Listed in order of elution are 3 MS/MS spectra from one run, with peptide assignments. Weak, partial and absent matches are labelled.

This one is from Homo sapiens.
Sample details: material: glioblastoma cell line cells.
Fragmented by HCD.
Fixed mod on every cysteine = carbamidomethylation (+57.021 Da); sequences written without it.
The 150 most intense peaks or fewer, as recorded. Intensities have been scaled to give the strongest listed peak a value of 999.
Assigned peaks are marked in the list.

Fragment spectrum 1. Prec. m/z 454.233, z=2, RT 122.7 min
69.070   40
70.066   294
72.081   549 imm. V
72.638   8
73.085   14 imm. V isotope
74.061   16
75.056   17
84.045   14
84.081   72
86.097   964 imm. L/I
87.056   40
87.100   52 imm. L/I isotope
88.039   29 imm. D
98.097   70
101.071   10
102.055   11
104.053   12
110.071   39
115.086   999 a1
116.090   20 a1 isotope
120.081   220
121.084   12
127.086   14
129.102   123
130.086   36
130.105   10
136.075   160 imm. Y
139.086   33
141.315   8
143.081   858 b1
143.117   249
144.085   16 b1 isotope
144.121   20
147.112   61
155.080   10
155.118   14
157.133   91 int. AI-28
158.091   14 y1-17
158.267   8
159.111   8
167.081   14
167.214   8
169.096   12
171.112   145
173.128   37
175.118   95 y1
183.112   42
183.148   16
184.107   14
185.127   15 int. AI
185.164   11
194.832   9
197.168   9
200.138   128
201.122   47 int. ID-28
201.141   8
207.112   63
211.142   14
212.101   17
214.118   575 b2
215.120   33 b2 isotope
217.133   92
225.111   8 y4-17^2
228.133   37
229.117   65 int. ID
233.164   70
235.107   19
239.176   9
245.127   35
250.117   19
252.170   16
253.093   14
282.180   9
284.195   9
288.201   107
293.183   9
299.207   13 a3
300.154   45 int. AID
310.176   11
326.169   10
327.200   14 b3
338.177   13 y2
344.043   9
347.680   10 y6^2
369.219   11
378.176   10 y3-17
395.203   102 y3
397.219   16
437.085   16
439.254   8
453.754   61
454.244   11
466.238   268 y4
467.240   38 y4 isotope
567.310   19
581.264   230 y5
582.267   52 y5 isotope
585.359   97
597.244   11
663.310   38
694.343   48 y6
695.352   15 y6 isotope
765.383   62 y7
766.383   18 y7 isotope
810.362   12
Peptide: [Carbamyl]-VAIDAGYR [almost certain]

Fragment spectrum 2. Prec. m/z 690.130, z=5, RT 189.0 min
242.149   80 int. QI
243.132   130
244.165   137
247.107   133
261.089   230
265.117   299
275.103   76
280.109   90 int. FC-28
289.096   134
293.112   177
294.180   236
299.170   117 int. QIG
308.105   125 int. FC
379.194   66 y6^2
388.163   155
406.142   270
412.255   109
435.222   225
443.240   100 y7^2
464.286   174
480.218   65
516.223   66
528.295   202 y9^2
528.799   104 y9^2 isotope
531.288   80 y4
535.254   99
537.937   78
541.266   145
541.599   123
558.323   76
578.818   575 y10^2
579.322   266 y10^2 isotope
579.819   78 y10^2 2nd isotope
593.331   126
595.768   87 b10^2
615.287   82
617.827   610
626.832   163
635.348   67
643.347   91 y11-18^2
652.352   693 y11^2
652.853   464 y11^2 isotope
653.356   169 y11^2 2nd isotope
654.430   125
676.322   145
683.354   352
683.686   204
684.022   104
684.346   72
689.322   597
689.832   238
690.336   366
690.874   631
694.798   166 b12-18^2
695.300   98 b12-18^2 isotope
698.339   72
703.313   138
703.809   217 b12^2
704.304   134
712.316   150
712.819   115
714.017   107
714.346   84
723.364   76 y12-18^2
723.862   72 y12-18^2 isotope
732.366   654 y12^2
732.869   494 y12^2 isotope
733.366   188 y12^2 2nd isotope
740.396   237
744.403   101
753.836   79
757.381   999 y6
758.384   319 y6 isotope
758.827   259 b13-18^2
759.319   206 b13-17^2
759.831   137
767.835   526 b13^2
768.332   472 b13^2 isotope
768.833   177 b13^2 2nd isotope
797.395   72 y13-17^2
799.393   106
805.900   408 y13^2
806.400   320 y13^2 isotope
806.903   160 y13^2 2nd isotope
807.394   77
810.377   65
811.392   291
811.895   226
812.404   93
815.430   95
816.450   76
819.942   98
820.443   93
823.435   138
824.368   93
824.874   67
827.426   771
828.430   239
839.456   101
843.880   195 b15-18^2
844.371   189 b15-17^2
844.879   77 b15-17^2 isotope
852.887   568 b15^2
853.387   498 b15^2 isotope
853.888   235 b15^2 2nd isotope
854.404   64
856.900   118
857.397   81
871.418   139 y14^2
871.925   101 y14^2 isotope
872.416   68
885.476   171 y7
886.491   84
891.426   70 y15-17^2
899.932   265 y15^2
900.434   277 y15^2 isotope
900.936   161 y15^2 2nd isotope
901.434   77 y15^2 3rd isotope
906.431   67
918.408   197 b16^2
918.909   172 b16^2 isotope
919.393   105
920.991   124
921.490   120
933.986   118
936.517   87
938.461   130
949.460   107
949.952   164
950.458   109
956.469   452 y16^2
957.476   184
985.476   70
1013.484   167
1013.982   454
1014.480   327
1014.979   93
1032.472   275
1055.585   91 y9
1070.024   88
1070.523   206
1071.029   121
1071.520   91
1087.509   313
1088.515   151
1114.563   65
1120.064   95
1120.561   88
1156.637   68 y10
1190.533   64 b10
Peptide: EGSTHNWQHITDQIGMFCFTGLKPEQVER with an M+1 precursor [highly likely]

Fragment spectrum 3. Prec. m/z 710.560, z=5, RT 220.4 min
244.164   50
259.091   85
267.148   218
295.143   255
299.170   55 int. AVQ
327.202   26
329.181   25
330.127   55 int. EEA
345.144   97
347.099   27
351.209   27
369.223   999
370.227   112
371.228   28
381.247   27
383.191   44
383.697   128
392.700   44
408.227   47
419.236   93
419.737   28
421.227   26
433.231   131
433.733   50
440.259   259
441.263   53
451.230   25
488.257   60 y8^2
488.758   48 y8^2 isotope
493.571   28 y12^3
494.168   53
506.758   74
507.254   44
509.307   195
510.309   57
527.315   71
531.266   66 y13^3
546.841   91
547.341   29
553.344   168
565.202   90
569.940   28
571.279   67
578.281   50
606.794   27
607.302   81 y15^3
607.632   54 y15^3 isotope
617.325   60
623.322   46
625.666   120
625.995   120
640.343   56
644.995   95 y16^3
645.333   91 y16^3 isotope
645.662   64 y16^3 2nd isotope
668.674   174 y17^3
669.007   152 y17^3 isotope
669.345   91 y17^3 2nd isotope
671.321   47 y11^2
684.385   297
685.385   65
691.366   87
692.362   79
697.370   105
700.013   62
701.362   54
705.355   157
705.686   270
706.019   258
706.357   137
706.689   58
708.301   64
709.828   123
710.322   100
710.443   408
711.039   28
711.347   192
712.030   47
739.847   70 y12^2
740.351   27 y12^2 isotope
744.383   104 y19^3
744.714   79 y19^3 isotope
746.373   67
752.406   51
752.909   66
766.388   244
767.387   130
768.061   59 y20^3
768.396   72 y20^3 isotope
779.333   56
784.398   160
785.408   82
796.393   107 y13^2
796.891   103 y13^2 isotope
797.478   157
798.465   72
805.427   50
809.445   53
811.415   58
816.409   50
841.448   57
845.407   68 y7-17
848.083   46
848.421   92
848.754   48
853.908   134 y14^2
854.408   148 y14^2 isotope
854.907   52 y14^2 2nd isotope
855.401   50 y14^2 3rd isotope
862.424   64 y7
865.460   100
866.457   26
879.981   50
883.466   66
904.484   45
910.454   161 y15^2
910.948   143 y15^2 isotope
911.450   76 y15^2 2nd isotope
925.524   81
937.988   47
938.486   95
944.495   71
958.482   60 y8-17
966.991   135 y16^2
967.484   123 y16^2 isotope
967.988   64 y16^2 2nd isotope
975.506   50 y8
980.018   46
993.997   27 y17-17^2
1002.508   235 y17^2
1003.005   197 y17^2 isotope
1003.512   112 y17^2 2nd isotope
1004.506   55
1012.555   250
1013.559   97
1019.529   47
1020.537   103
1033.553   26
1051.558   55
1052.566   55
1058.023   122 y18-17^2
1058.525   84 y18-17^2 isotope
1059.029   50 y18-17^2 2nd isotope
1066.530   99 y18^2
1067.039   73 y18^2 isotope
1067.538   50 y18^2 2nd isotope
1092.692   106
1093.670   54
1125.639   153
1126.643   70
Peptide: [Acetyl]-MALIQM[Oxidation]GSVEEAVQALIDLHNHDLGENHHLR [more likely than not]; alternatively [Acetyl]-M[Oxidation]ALIQMGSVEEAVQALIDLHNHDLGENHHLR [less likely]
The peaks do not settle the modification site.